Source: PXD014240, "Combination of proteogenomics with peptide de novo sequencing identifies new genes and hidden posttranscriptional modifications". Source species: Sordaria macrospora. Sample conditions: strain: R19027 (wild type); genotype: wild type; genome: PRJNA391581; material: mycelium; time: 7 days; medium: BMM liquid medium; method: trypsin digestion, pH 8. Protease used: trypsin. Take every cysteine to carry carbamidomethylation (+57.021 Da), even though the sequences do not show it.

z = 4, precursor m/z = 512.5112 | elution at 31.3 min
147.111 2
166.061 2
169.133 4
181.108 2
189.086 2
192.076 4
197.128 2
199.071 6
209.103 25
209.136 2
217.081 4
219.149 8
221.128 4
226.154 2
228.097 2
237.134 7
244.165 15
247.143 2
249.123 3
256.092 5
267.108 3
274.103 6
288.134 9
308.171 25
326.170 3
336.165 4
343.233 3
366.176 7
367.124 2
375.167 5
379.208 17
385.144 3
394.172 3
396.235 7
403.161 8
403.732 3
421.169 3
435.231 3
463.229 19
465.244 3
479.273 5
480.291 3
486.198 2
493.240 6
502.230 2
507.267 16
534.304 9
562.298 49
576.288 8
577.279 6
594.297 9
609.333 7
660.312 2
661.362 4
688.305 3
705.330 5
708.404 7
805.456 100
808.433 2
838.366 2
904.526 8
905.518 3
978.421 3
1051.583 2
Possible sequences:
* AHVAQSEDGTFVPVEHVPK: 99%
Modified residues: none
Molecular formula: C91H139N25O29
Calculated monoisotopic mass: 2046.0171 Da
Error: -0.7 ppm
Matched intensity: 81%
Bond coverage: 15 of 18
Protein's organism: Sordaria macrospora
Observed mass: 2046.016 Da
Order taken from the database: A1-H2, E7-D8, G9-T10
Peaks accounted for: 147.11 (y1) | 244.17 (y2) | 343.23 (y3) | 480.29 (y4) | 609.33 (y5) | 708.40 (y6) | 805.46 (y7) | 904.53 (y8) | 1051.58 (y9) | 209.10 (b2) | 308.17 (b3) | 379.21 (b4) | 507.27 (b5) | 594.30 (b6) | 838.37 (b8) | 226.15 (y2-H2O) | 576.29 (b6-H2O) | 705.33 (b7-H2O) | 978.42 (b10-H2O) | 181.11 (a2) | 479.27 (a5) | 169.13 (internal VP-CO) | 189.09 (internal SE-CO) | 197.13 (internal VP) | 199.07 (internal SE-H2O) | 217.08 (internal SE) | 219.15 (internal FV-CO) | 221.13 (internal TF-CO) | 237.13 (internal HV) | 247.14 (internal FV) | 249.12 (internal TF) | 256.09 (internal DGT-H2O) | 267.11 (internal EH) | 274.10 (internal DGT) | 326.17 (internal PVE) | 366.18 (internal VEH) | 421.17 (internal DGTF) | 463.23 (internal PVEH) | 465.24 (internal VEHV) | 562.30 (internal PVEHV)